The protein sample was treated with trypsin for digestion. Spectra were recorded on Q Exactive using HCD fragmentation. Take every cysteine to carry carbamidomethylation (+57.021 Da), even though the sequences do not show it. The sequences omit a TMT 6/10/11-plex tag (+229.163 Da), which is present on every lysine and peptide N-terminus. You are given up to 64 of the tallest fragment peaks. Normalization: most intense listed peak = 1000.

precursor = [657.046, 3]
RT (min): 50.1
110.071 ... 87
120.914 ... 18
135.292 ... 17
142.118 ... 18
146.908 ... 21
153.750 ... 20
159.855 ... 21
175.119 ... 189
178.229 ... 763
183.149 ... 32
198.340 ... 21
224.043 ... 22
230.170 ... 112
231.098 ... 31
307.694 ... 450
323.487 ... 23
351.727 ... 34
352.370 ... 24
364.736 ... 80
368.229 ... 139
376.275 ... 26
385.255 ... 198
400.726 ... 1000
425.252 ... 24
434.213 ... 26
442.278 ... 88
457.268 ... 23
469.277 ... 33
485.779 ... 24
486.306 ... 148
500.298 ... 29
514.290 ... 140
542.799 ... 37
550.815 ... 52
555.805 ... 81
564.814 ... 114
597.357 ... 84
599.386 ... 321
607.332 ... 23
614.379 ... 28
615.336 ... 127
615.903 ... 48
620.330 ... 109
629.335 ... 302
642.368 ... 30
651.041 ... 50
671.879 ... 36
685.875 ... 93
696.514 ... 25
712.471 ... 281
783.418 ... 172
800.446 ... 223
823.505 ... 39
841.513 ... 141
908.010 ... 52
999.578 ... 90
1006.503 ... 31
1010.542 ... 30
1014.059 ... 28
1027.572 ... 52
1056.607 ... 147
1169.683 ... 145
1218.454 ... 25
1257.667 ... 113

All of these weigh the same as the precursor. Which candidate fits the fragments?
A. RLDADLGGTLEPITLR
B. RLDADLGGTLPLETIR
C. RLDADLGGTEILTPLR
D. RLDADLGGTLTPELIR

The answer is C. b and y ions with a match: 17 for A, 15 for B, 22 for C and 16 for D.

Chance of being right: 0.99
Peak labels:
  175.119 y1
  230.170 intact tag
  231.098 internal-TE
  307.694 b3++
  368.229 y3-NH3
  385.255 y3
  400.726 b5++
  457.268 b6++
  469.277 y4-NH3
  485.779 b7++
  486.306 y4
  500.298 y9++
  514.290 b8++
  555.805 b9-H2O++
  564.814 b9++
  597.357 b3-NH3
  599.386 y5
  614.379 b3
  620.330 b10-H2O++
  629.335 b10++
  651.041 precursor-H2O+++
  685.875 b11++
  712.471 y6
  783.418 b5-NH3
  800.446 b5
  823.505 y7-H2O
  841.513 y7
  999.578 y9
  1010.542 b8-NH3
  1027.572 b8
  1056.607 y10
  1169.683 y11
  1257.667 b10